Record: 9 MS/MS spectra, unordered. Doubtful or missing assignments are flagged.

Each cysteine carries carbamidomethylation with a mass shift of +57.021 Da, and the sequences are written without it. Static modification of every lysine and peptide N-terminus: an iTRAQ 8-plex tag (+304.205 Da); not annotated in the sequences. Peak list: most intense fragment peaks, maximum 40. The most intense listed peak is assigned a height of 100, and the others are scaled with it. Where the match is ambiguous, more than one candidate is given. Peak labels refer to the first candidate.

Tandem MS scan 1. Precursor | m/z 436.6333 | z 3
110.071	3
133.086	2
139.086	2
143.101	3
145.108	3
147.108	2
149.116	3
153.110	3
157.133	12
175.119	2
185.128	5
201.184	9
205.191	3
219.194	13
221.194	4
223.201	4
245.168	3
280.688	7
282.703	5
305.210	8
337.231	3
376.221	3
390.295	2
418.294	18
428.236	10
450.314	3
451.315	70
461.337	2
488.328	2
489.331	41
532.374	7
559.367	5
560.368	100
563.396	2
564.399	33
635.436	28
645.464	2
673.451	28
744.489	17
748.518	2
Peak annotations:
- y1, 451.315
- y2, 564.399
- y2^2, 282.703
- y3, 635.436
- y4, 748.518
- b1, 418.294
- b2, 489.331
- b3, 560.368
- b4, 673.451
- b5, 744.489
- a1, 390.295
- a2, 461.337
- a3, 532.374
- int. AI-CO, 157.133
- int. AI, 185.128
- intact tag, 305.210
Possible peptides:
1) LAAIALK [highly likely]
Intensity explained: 80% | Cleavages seen: 6 of 6 | Source protein: Glutamate/phenylalanine/leucine/valine/L-tryptophan dehydrogenase C-terminal domain-containing protein (PHATRDRAFT_45239, B7FWY4) | Species: Phaeodactylum tricornutum | Precursor neutral mass: 1306.878 Da

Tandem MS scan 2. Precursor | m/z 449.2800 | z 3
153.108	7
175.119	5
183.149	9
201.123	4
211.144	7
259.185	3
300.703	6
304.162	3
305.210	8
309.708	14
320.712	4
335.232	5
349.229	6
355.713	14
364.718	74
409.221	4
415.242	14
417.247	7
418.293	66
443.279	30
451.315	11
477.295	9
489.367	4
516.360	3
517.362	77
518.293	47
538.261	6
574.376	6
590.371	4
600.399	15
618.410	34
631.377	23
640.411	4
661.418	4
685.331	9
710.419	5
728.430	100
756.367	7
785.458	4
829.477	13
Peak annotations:
- y1, 451.315
- y5, 829.477
- y5^2, 415.242
- b1, 418.293
- b2, 517.362
- a2, 489.367
- precursor-H2O^3, 443.279
- intact tag, 305.210
Possible peptides:
1) LVGPSHK [less likely]
Precursor neutral mass: 1344.818 Da

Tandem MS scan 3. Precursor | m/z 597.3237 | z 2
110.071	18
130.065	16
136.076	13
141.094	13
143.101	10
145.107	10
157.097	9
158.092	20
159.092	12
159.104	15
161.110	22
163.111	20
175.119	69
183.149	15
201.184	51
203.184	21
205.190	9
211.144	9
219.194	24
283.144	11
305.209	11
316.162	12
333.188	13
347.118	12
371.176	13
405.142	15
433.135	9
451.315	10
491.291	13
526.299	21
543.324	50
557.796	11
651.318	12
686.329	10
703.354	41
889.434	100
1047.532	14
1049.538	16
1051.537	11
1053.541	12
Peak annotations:
- y1, 175.119
- y3, 333.188
- y5, 543.324
- y6, 703.354
- b1, 491.291
- b2, 651.318
- y1-NH3, 158.092
- y3-NH3, 316.162
- y5-NH3, 526.299
- y6-NH3, 686.329
- int. CPL, 371.176
- imm W, 159.092
Possible peptides:
1) WCPLGTR [about even]
Precursor neutral mass: 1192.633 Da

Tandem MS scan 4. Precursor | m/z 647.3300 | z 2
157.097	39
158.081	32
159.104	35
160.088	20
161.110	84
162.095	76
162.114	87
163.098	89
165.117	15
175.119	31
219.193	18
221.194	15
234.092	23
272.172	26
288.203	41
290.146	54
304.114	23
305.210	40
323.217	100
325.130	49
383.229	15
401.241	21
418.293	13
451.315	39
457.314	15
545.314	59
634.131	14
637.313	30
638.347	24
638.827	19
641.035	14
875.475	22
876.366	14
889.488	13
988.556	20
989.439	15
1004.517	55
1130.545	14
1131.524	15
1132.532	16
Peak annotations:
- y1, 175.119
- y2, 290.146
- y7, 876.366
- b1, 418.293
- b5, 889.488
- b6, 1004.517
- precursor-NH3^2, 638.827
- intact tag, 305.210
Possible peptides:
1) LNEIDDDR [about even]
2) LNELDDDR [less likely]
Precursor neutral mass: 1292.645 Da

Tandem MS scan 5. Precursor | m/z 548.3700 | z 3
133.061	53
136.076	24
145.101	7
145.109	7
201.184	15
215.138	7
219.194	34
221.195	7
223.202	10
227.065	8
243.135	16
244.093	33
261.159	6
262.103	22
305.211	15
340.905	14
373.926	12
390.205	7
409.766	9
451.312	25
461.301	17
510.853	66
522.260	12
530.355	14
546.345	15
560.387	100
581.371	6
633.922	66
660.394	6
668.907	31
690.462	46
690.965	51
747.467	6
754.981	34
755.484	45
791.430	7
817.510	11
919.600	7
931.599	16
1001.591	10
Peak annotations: no ion series assigned
Possible peptides: no reliable match
Precursor neutral mass: 1642.088 Da

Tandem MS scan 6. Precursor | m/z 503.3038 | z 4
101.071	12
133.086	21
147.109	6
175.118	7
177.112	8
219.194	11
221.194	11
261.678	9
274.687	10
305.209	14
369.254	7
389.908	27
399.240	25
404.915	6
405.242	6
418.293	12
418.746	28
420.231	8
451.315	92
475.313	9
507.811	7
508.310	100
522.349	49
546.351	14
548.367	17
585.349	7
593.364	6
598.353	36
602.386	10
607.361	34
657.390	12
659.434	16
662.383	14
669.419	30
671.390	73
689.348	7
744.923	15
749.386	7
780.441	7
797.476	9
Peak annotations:
- y1, 451.315
- y2, 522.349
- y2^2, 261.678
- y3, 669.419
- y4, 797.476
- y4^2, 399.240
- b6^2, 508.310
- b8^2, 607.361
- b9^2, 671.390
- b10^2, 744.923
- b11^2, 780.441
- b8-H2O^2, 598.353
- b9-H2O^2, 662.383
- imm Q, 101.071
- intact tag, 305.209
Possible peptides:
1) DLLRVNPTQFAK [highly likely]
Intensity explained: 65% | Cleavages seen: 5 of 11 | Source protein: 60S ribosomal protein L18a (PTTT1_LOCUS14136, A0A8J9T2G5) | Species: Phaeodactylum tricornutum | Precursor neutral mass: 2009.186 Da

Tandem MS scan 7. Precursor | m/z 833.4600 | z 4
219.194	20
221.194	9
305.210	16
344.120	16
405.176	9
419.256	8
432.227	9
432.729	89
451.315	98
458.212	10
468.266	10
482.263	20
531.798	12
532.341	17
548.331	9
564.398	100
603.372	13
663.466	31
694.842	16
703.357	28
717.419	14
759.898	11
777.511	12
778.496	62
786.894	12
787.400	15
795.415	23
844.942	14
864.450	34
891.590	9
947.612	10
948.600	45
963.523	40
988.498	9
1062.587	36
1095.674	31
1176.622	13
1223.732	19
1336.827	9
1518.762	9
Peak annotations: no ion series assigned
Possible peptides: none found
Precursor neutral mass: 3329.811 Da

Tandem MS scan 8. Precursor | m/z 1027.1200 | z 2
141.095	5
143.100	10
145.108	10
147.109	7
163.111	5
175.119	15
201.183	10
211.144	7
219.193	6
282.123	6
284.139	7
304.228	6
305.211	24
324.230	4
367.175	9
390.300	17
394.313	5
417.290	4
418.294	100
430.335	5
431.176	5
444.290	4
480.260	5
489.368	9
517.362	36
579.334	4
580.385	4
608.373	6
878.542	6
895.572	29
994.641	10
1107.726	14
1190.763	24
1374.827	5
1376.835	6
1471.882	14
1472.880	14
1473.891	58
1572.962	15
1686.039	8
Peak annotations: no ion series assigned
Possible peptides: unknown
Precursor neutral mass: 2052.225 Da

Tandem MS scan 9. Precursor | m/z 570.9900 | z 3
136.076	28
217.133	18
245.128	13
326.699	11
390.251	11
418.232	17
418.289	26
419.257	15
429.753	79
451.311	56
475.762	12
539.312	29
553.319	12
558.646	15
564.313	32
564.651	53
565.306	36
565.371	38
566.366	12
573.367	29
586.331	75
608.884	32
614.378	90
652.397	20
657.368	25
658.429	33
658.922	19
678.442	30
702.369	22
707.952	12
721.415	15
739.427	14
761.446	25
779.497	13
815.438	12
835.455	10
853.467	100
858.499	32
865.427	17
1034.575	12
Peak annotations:
- y1, 451.311
- y2, 614.378
- y3, 761.446
- y4, 858.499
- y4^2, 429.753
- b2, 539.312
- b3, 652.397
- b4, 739.427
- b5, 853.467
- b4-H2O, 721.415
- b5-H2O, 835.455
- int. PF-CO, 217.133
- int. PF, 245.128
- imm Y, 136.076
Possible peptides:
1) SFLSNPFYK [almost certain]
Intensity explained: 46% | Cleavages seen: 7 of 8 | Source protein: Antiviral helicase (PHATRDRAFT_50326, B7GDQ8) | Species: Phaeodactylum tricornutum | Precursor neutral mass: 1709.948 Da

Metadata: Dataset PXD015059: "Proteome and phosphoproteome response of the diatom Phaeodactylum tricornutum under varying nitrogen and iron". The material is from Phaeodactylum tricornutum. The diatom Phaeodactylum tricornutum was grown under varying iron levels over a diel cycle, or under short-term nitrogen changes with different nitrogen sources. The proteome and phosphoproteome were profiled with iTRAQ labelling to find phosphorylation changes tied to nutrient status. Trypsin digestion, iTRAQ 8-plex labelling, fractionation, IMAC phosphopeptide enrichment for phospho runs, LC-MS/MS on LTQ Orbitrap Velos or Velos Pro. Digestion: trypsin. The experiment used LTQ Orbitrap Velos as its mass spectrometer.